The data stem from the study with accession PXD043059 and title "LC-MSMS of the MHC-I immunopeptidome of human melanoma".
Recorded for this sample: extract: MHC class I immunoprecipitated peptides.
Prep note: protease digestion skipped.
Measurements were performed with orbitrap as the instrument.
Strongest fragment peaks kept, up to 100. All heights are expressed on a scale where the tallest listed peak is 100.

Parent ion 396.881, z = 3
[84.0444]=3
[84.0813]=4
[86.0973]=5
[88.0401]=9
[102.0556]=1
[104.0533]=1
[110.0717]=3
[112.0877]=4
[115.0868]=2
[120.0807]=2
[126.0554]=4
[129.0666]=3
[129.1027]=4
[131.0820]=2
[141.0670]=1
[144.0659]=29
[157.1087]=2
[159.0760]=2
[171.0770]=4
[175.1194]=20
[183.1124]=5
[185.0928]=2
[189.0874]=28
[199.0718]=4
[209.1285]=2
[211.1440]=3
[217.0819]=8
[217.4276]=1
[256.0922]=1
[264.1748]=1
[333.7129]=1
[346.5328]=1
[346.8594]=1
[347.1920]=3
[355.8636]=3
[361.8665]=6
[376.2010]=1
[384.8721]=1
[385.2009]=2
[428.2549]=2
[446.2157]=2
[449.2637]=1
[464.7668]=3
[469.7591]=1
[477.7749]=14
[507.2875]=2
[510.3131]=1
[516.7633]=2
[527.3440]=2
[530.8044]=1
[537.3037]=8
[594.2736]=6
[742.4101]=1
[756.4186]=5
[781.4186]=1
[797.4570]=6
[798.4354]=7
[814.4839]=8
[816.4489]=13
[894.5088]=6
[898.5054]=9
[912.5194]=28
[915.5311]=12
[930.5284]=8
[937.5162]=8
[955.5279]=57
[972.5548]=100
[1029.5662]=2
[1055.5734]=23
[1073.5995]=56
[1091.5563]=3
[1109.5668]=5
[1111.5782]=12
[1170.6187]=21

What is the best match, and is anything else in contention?
* DTGTMRPVRR (secure, 99%)

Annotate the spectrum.
| m/z | ion |
|---|---|
| 175.1194 | y1 |
| 527.3440 | y4 |
| 264.1748 | y4++ |
| 814.4839 | y6 |
| 915.5311 | y7 |
| 972.5548 | y8 |
| 1073.5995 | y9 |
| 537.3037 | y9++ |
| 217.0819 | b2 |
| 157.1087 | y1-H2O |
| 510.3131 | y4-NH3 |
| 333.7129 | y5-NH3++ |
| 797.4570 | y6-NH3 |
| 898.5054 | y7-NH3 |
| 449.2637 | y7-H2O++ |
| 955.5279 | y8-NH3 |
| 477.7749 | y8-H2O++ |
| 199.0718 | b2-H2O |
| 256.0922 | b3-H2O |
| 88.0401 | a1 |
| 189.0874 | a2 |
| 131.0820 | int(TG-CO) |
| 141.0670 | int(TG-H2O) |
| 159.0760 | int(TG) |
| 385.2009 | int(MRP) |
| 446.2157 | int(GTMR) |
| 104.0533 | imm M |
| 112.0877 | imm R-NH3 |